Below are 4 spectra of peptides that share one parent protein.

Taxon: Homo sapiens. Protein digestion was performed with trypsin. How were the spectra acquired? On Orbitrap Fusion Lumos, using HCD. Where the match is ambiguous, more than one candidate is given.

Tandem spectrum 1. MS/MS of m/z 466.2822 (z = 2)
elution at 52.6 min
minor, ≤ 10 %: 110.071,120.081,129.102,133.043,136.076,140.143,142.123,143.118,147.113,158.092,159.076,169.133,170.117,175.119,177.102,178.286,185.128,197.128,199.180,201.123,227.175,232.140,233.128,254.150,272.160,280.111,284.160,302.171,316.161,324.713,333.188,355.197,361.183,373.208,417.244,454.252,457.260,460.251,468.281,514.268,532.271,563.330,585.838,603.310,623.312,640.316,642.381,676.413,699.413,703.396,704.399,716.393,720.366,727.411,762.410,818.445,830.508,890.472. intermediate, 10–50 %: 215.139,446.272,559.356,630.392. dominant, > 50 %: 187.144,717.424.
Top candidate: TLSALLTGR 99%
Fragment annotation: 158.092 (y1-NH3) | 159.076 (internal SA) | 175.119 (y1) | 185.128 (internal AL) | 187.144 (a2) | 197.128 (b2-H2O) | 199.180 (internal LL-CO) | 201.123 (internal LS) | 215.139 (b2) | 227.175 (internal LL) | 232.140 (y2) | 254.150 (internal LSA-H2O) | 272.160 (internal LSA) | 284.160 (b3-H2O) | 302.171 (b3) | 316.161 (y3-NH3) | 333.188 (y3) | 355.197 (b4-H2O) | 373.208 (b4) | 446.272 (y4) | 468.281 (b5-H2O) | 559.356 (y5) | 630.392 (y6) | 699.413 (y7-H2O) | 717.424 (y7) | 830.508 (y8)

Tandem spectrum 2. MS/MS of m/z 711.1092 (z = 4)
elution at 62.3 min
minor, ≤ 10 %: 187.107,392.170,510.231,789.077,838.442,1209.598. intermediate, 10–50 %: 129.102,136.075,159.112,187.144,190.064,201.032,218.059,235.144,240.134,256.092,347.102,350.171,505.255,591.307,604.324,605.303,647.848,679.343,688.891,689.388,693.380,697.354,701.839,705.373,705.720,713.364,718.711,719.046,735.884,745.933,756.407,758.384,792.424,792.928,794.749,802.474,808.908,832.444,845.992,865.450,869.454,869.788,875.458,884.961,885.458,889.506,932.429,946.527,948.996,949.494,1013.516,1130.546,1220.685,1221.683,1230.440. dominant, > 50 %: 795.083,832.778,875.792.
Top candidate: GC(cam)EIDLKEQGQLLHRDPFTVIC(cam)GR 99%
Fragment annotation: 190.064 (a2) | 218.059 (b2) | 347.102 (b3) | 392.170 (y3) | 505.255 (y4) | 604.324 (y5) | 679.343 (y11²⁺) | 705.373 (y6) | 718.711 (y18³⁺) | 719.046 (y18³⁺ M+1) | 735.884 (y12²⁺) | 756.407 (y19³⁺) | 792.424 (y13²⁺) | 792.928 (y13²⁺ M+1) | 794.749 (y20³⁺) | 795.083 (y20³⁺ M+1) | 832.444 (y21³⁺) | 832.778 (y21³⁺ M+1) | 875.458 (y22³⁺) | 875.792 (y22³⁺ M+1) | 884.961 (y15²⁺) | 885.458 (y15²⁺ M+1) | 948.996 (y16²⁺) | 949.494 (y8) | 1013.516 (y17²⁺)

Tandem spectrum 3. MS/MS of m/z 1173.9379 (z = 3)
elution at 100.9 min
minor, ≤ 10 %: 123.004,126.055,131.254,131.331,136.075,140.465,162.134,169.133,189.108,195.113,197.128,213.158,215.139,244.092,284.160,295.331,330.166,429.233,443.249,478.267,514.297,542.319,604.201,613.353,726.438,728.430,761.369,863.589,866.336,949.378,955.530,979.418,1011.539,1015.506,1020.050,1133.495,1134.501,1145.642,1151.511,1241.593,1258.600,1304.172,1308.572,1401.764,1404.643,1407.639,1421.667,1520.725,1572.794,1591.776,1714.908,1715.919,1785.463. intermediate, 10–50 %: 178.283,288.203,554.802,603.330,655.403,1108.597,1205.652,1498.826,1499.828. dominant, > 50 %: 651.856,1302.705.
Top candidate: LVSELIAC(cam)EQDYVATLSEPVPPPGPELTPELR 99%
Fragment annotation: 136.075 (immonium Y) | 169.133 (internal PV-CO) | 195.113 (internal PP) | 197.128 (internal PV) | 213.158 (b2) | 215.139 (internal TL) | 244.092 (internal QD) | 288.203 (y2) | 330.166 (internal SEL) | 429.233 (b4) | 443.249 (internal SELI) | 514.297 (y4) | 542.319 (b5) | 554.802 (y10²⁺) | 603.330 (y11²⁺) | 651.856 (y12²⁺) | 655.403 (b6) | 726.438 (b7) | 728.430 (y6) | 1011.539 (y9) | 1015.506 (b9) | 1108.597 (y10) | 1205.652 (y11) | 1258.600 (b11) | 1302.705 (y12) | 1401.764 (y13) | 1404.643 (b12-NH3) | 1421.667 (b12) | 1498.826 (y14) | 1499.828 (y14 M+1) | 1520.725 (b13) | 1591.776 (b14) | 1714.908 (y16) | 1715.919 (y16 M+1)

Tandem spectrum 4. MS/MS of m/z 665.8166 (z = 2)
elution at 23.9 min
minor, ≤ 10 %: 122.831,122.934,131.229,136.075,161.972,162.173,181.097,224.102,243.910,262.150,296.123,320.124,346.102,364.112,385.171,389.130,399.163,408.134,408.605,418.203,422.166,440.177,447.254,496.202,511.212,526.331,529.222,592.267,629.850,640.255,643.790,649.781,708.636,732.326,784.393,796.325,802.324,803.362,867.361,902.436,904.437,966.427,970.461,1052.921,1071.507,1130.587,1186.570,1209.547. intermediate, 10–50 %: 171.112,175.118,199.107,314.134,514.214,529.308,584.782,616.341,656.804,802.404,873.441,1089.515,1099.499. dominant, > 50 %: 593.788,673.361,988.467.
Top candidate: GSPTDAEGSPGLSR 99%
Fragment annotation: 171.112 (internal GL) | 175.118 (y1) | 181.097 (internal PT-H2O) | 199.107 (internal PT) | 224.102 (b3-H2O) | 262.150 (y2) | 296.123 (internal PTD-H2O) | 314.134 (internal PTD) | 385.171 (internal PTDA) | 440.177 (b5-H2O) | 511.212 (b6-H2O) | 514.214 (internal PTDAE) | 529.222 (b6) | 529.308 (y5) | 584.782 (y12-H2O²⁺) | 593.788 (y12²⁺) | 616.341 (y6) | 640.255 (b7-H2O) | 656.804 (precursor-H2O²⁺) | 673.361 (y7) | 784.393 (y8-H2O) | 802.324 (b9) | 802.404 (y8) | 873.441 (y9) | 970.461 (y10-H2O) | 988.467 (y10) | 1071.507 (y11-H2O) | 1089.515 (y11) | 1186.570 (y12)

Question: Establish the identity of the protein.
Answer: Rho guanine nucleotide exchange factor 40 (ARHGEF40, Q8TER5).